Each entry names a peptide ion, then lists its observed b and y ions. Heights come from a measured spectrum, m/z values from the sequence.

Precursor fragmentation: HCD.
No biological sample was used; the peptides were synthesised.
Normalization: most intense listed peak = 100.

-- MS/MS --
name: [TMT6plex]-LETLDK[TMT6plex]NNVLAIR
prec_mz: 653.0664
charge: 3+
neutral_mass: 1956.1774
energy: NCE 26
 Product m/z       height   assignment
======================================
    175.1190           29           y1
    288.2030            1           y2
    343.2543            8           b1
    359.2401            2           y3
    472.2969            9           b2
    571.3926            2           y5
    573.3445            2           b3
    578.8718          100         y8^2
    579.8604            8         b6^2
    636.3853            6         y9^2
    636.8818            9         b7^2
    685.4355            3           y6
    686.4286            3           b4
    692.9273            3        y10^2
    693.9033           12         b8^2
    743.4375           31         b9^2
    799.4785            5           y7
    799.9796           20        b10^2
    801.4556           38           b5
    807.9725           15        y12^2
    835.4981           36        b11^2
    892.0401           32        b12^2

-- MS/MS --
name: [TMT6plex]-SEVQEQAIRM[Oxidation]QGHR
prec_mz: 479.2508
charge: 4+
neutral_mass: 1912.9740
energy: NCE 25
 Product m/z       height   assignment
======================================
    175.1190            5           y1
    317.2022            2           b1
    328.8434            1         y8^3
    369.1993            3           y3
    371.5296            2         y9^3
    400.7008            9         y6^2
    414.5438            2        y10^3
    446.2448           80           b2
    457.2429           37         y7^2
    490.2528            2        y12^3
    492.7614           67         y8^2
    545.3132           85           b3
    556.7907           77         y9^2
    621.3120          100        y10^2
    673.3718           34           b4
    685.3413           23        y11^2
    802.4144           10           b5
    930.4730            1           b6

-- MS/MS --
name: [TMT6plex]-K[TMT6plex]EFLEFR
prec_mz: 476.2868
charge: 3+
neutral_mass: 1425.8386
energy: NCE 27
 Product m/z       height   assignment
======================================
    175.1190           10           y1
    294.2177            4         b1^2
    322.1874           64           y2
    358.7390           10         b2^2
    432.2732            7         b3^2
    488.8152           13         b4^2
    553.3365          100         b5^2
    564.3140            1           y4
    626.8707            8         b6^2
    711.3824            3           y5
    840.4250            1           y6

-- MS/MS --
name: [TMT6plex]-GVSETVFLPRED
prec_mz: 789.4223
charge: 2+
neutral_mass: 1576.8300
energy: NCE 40
 Product m/z       height   assignment
======================================
    287.1917           57           b1
    386.2601           31           b2
    419.1885            4           y3
    473.2921           16           b3
    516.2413           50           y4
    602.3347           37           b4
    629.3253           13           y5
    658.3822           24        b10^2
    703.3824           88           b5
    722.9035            9        b11^2
    776.3937           18           y6
    802.4508          100           b6
    875.4622           12           y7
    949.5192           56           b7
    976.5098           23           y8
   1062.6033           14           b8
   1105.5524            6           y9
   1192.5845           19          y10
   1291.6528            8          y11